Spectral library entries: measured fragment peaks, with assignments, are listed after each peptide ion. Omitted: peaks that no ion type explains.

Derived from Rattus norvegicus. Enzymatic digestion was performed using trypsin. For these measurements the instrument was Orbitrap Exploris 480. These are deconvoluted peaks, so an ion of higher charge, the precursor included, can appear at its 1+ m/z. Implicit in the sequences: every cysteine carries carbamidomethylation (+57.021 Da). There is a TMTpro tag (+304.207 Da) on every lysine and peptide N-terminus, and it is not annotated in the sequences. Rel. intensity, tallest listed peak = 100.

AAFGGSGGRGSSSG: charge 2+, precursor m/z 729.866
120.080 12 imm F
145.061 27 y2-18
147.076 17 int SS-28
157.060 21 int SS-18
175.071 33 int SS
305.214 13 cleaved tag
348.256 16 a1
376.251 58 b1
447.287 77 b2
594.356 79 b3
651.375 36 b4
708.398 75 b5
767.435 22 a6
795.430 58 b6
834.441 100 b7-18
852.451 55 b7
909.474 71 b8
Reliability: very high

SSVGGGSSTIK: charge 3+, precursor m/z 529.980
115.050 5 int GG
145.060 3 int GS
171.076 4 int ST-18
172.071 3 int GGG
189.086 2 int ST
259.103 2 int GGGS
305.213 8 cleaved tag
392.245 6 b1
451.319 100 y1
461.267 9 b2-18
479.277 24 b2
550.350 8 a3
560.335 5 b3-18
564.402 34 y2
578.346 28 b3
635.366 27 b4
665.450 12 y3
692.387 21 b5
721.414 8 a6
749.409 35 b6
752.481 4 y4
808.442 3 a7
818.430 6 b7-18
836.440 6 b7
905.460 8 b8-18
1006.510 7 b9-18
1024.518 2 b9
Reliability: very high

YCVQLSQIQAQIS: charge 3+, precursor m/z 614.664
136.075 19 imm Y
200.102 18 int QA
201.123 4 y2-18
214.155 11 int QL-28
216.098 21 int SQ
219.133 10 y2
228.135 5 int VQ
242.149 18 int QL
305.214 11 cleaved tag
313.186 4 int IQA
329.181 12 y3-18
468.277 35 b1
528.276 10 y5-18
628.307 100 b2
699.377 16 a3
727.374 56 b3
855.433 68 b4
968.515 8 b5
1038.531 9 b6-17
1055.549 12 b6
1183.606 6 b7
Reliability: very high

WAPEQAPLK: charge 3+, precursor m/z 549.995
159.091 3 imm W
169.097 2 int AP
199.107 8 int PE-28
227.102 19 int PE
305.213 16 cleaved tag
337.149 2 int PEQ-18
355.160 19 int PEQ
451.318 67 y1
463.297 5 a1
491.292 36 b1
534.334 4 a2
562.329 100 b2
564.402 32 y2
661.455 74 y3
732.493 4 y4
760.431 3 a4
788.424 21 b4
916.483 10 b5
987.517 4 b6
Reliability: very high

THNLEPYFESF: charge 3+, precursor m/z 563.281
110.071 10 imm H
120.080 100 imm F
136.075 16 imm Y
166.086 62 y1
199.071 3 int ES-18
199.107 2 int EP-28
200.139 2 int NL-28
209.091 2 int EP-18
217.081 1 int ES
227.102 2 int EP
228.134 2 int NL
233.128 26 int PY-28
235.107 4 y2-18
253.118 29 y2
261.123 20 int PY
277.118 6 int FE
305.213 4 cleaved tag
340.186 2 int LEP
364.150 2 y3-18
406.261 8 b1
408.190 6 int PYF
440.180 1 int YFE
441.242 2 b5-18^2
515.325 2 a2
537.232 3 int EPYF
543.320 28 b2
629.367 2 a3
657.362 92 b3
742.451 18 a4
770.446 46 b4
871.493 14 a5
882.464 7 b5-17
899.488 93 b5
979.514 10 b6-17
996.541 32 b6
1131.608 6 a7
1159.603 5 b7
Reliability: very high